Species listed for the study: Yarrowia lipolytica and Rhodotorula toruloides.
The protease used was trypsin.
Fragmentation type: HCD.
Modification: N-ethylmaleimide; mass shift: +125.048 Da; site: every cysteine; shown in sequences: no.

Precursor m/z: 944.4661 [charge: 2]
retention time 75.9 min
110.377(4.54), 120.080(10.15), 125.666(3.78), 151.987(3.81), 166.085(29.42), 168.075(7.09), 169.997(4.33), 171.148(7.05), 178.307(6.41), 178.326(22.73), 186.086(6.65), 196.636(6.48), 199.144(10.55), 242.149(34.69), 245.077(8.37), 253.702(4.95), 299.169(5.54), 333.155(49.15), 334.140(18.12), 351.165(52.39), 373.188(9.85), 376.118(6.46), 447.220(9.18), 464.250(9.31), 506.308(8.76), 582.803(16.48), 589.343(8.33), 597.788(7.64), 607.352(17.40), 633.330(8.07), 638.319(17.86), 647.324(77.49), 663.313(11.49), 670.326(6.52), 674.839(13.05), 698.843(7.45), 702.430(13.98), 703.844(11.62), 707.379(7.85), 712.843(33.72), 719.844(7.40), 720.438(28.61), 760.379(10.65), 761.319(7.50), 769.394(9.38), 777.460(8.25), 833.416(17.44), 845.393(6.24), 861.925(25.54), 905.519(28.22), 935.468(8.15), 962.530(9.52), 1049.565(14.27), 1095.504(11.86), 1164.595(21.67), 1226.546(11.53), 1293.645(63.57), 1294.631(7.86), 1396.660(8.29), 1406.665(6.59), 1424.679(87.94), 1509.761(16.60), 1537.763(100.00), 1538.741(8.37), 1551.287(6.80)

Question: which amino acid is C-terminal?
F (phenylalanine).

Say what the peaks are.
y1 +F = 166.085, y3 +QG = 351.165, y4 +L = 464.250, y16^2 = 845.393, b2 +VV = 199.144, b5 +GLH = 506.308, b6 +T = 607.352, b7 +I = 720.438, b8 +G = 777.460, b9 +Q = 905.519, b10 +G = 962.530, b11 +S = 1049.565, b12 +D = 1164.595, b12^2 = 582.803, b13 +E = 1293.645, b13^2 = 647.324, b14 +M = 1424.679, b14^2 = 712.843, b15 +L = 1537.763, b15^2 = 769.394, b16^2 +Q = 833.416, b17^2 +G = 861.925, y3-18 = 333.155, y3-17 = 334.140, y4-17 = 447.220, b6-18 = 589.343, b7-18 = 702.430, b13-18^2 = 638.319, b14-18 = 1406.665, b14-18^2 = 703.844, b15-18^2 = 760.379, a2 = 171.148, a15 = 1509.761, parent-18^2 = 935.468, internal GQ = 186.086, internal LQ = 242.149, internal DE = 245.077, internal IGQ = 299.169, internal MLQ = 373.188, internal DEM = 376.118, immonium F = 120.080

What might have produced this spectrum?
VVGLHTIGQGSDEMLQGF
Assignment confidence: almost certain
Also possible: none

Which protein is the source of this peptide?
FGENESH: predicted gene_7.351 protein (FGENESH: predicted gene_7.351, A0A0K3CHY0, Rhodotorula toruloides), residues 423 to 440 (shared; other genes: 1).